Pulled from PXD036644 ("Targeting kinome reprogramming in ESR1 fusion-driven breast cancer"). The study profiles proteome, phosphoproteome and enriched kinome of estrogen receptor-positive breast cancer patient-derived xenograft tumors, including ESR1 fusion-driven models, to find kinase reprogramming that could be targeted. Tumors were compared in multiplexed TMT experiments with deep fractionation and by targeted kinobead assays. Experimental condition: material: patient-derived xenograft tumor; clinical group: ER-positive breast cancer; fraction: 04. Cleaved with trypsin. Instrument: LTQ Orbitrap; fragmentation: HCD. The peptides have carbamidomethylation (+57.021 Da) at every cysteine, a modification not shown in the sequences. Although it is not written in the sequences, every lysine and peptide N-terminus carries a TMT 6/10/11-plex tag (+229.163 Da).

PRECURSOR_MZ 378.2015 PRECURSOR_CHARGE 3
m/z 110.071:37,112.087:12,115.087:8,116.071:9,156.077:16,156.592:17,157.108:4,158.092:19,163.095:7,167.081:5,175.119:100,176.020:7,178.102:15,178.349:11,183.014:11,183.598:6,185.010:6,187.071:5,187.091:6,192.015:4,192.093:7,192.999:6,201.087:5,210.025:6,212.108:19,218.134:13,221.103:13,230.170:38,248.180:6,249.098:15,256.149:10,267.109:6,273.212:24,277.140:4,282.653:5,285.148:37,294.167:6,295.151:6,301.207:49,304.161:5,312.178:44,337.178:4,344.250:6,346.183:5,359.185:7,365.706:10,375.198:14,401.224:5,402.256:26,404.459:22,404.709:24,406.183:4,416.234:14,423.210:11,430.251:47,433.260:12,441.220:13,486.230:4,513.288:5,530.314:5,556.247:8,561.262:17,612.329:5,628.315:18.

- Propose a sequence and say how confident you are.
  ADRGEAER
Conf.: 99%

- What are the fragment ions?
  - y1 +R, 175.119
- y2 +E, 304.161
- y3 +A, 375.198
- y5 +GE, 561.262
- y6^2+ +R, 359.185
- b1 +A, 301.207
- b2 +D, 416.234
- y1-H2O, 157.108
- y1-NH3, 158.092
- y4-H2O, 486.230
- b4-NH3, 612.329
- a1, 273.212
- Imm-R-NH3, 112.087
- whole tag, 230.170